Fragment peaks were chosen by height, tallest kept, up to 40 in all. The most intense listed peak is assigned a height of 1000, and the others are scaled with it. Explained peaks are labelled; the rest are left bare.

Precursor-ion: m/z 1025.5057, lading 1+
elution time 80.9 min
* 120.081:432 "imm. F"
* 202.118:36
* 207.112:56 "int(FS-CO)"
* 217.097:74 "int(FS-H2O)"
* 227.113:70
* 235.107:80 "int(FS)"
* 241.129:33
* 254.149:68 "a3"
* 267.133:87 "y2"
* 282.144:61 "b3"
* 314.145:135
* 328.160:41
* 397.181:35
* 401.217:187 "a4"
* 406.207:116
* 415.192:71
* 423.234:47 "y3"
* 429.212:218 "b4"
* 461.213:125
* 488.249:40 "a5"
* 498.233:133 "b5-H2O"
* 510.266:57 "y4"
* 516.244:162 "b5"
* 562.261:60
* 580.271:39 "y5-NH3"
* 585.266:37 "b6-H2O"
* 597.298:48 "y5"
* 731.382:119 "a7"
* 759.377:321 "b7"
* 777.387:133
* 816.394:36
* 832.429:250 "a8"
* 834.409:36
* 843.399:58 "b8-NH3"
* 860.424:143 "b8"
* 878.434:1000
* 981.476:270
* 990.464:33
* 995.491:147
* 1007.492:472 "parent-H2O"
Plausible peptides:
1) (pyro)-QGIFSSRTF, 99%
PTMs: cyclisation to pyroglutamate on the N-terminus; Theoretical neutral mass: 1024.4978 Da; Intensity explained: 57%; Bonds covered: 6 of 8; Protein match: Secretory carrier-associated membrane protein 2 (SCAMP2, O15127); Location: 306-314; Measured neutral mass: 1024.498 Da; Order taken from the database: Q1-I3

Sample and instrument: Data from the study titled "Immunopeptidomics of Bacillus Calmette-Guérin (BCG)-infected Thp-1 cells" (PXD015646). Experimental condition: organism: Homo sapiens infected with Mycobacterium bovis BCG; strain: THP-1; material: macrophage-like cells (PMA-differentiated); treatment: infection with BCG-GFP; extract: HLA class I-bound peptides (W6/32 immunoprecipitation); fraction: pooled even HPLC fractions. The experiment did not involve protease digestion of the sample. Spectrometer: Orbitrap Fusion Lumos.